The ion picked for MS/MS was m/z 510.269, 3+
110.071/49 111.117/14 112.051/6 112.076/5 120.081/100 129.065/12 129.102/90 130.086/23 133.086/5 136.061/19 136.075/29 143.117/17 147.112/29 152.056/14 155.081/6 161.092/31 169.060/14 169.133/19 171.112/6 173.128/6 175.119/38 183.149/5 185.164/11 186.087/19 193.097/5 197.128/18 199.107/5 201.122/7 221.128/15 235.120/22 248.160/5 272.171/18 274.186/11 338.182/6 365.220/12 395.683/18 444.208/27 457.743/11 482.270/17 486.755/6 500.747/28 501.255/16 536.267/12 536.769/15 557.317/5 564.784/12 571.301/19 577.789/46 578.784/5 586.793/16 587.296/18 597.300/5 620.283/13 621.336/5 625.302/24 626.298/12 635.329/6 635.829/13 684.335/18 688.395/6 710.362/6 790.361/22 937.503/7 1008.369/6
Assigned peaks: 161.09: y2; 790.36: b6; 395.68: b6^2; 444.21: b7^2; 500.75: b8^2; 536.27: b9^2; 586.79: b10^2; 635.33: b11^2; 577.79: b10-18^2; 110.07: H immonium; 120.08: F immonium; 136.08: Y immonium; 536.77: b9^2 M+1; 587.30: b10^2 M+1
Top hit: RYFHGEPLATPVAA (0.99)
Formula: C71H105N19O19
Calculated mass: 1527.7834 Da
Share of listed intensity explained: 38%
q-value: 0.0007
Protein: Gluconate 2-dehydrogenase (CCNA_02230, A0A0H3C9W1)
Organism: Caulobacter vibrioides

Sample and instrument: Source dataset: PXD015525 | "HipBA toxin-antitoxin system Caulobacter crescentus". Taxonomy: Caulobacter vibrioides NA1000. Sample details: strain: NA1000; material: cells; genotype: wild type; time: exponential phase; medium: PYE; extract: SCX fraction, IMAC phosphopeptide enrichment. The sample was digested using trypsin. Instrument: Q Exactive, HCD.